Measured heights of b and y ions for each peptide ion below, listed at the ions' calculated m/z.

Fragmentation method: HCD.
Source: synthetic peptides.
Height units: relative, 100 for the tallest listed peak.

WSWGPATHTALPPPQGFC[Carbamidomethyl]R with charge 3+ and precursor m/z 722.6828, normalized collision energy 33
175.1190 13 y1
274.1186 10 b2
382.6790 12 y6^2
431.2054 49 y7^2
479.7318 29 y8^2
482.2180 2 y3
539.2395 9 y4
667.2980 6 y5
764.3508 39 y6
853.9252 2 y16^2
861.4036 41 y7
923.4158 2 b8
946.9648 5 y17^2
958.4564 100 y8
990.4809 3 y18^2
1071.5404 11 y9
1095.5006 3 b10
1142.5775 11 y10
1208.5847 11 b11
1243.6252 6 y11

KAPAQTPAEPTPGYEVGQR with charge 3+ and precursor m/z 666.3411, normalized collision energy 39
175.1190 21 y1
200.1394 2 b2
299.1714 2 b6^2
360.1990 19 y3
453.2274 26 y8^2
459.2674 33 y4
588.3100 22 y5
597.3355 17 b6
751.3734 23 y6
765.4254 10 b8
808.3948 64 y7
894.4680 22 b9
905.4476 100 y8
1006.4952 5 y9
1103.5480 14 y10

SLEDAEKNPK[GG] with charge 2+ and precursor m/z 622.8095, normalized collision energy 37
201.1234 28 b2
261.1557 14 y1
330.1660 3 b3
358.2085 100 y2
444.2089 2 b8^2
445.1929 1 b4
472.2514 14 y3
516.2300 1 b5
600.3464 7 y4
645.2726 1 b6
729.3890 6 y5
800.4261 7 y6
887.4105 7 b8
915.4531 7 y7
1044.4956 6 y8

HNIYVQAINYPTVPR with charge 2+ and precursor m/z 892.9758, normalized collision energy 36
175.1190 6 y1
252.1091 100 b2
272.1717 19 y2
365.1932 38 b3
371.2401 4 y3
472.2878 2 y4
528.2565 16 b4
569.3406 24 y5
627.3250 9 b5
732.4039 10 y6
755.3835 3 b6
826.4206 5 b7
846.4468 15 y7
939.5047 1 b8
959.5309 14 y8
1030.5680 24 y9
1053.5476 1 b9
1158.6266 34 y10
1257.6949 28 y11
1420.7583 39 y12
1533.8424 22 y13
1647.8854 12 y14

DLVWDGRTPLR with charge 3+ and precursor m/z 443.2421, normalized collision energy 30
175.1190 21 y1
229.1183 26 b2
288.2030 2 y2
328.1867 2 b3
350.2166 44 y6^2
385.2558 1 y3
407.7301 13 y7^2
486.3035 1 y4
500.7698 82 y8^2
550.3040 100 y9^2

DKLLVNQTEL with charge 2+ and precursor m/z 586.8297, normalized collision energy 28
132.1019 55 y1
244.1292 32 b2
261.1445 18 y2
342.2080 14 b6^2
357.2133 31 b3
362.1922 27 y3
406.2372 16 b7^2
456.7611 14 b8^2
470.2973 74 b4
490.2508 15 y4
521.2824 8 b9^2
569.3657 100 b5
604.2937 24 y5
683.4086 18 b6
703.3621 22 y6
811.4672 32 b7
912.5149 35 b8
1041.5575 51 b9

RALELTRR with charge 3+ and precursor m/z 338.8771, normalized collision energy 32
166.1137 5 y2^2
175.1190 100 y1
216.6375 9 y3^2
228.1455 39 b2
273.1795 49 y4^2
331.2201 5 y2
337.7008 8 y5^2
341.2296 74 b3
342.7056 4 b6^2
394.2429 22 y6^2
420.7561 7 b7^2
429.7614 85 y7^2
432.2677 11 y3
470.2722 98 b4
545.3518 6 y4
583.3562 11 b5
674.3944 6 y5
684.4039 10 b6

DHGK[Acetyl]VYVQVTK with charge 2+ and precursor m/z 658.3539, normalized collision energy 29
147.1128 26 y1
248.1605 41 y2
253.0931 100 b2
310.1146 13 b3
347.2289 15 y3
369.2133 2 y6^2
371.6796 6 b6^2
421.2138 11 b7^2
475.2875 16 y4
480.2201 31 b4
485.2431 8 b8^2
574.3559 10 y5
579.2885 28 b5
585.3011 4 b10^2
600.8404 40 y10^2
737.4192 28 y6
742.3519 22 b6
836.4876 28 y7
841.4203 25 b7
969.4789 30 b8
1006.5931 12 y8
1063.6146 76 y9
1068.5472 14 b9
1169.5950 4 b10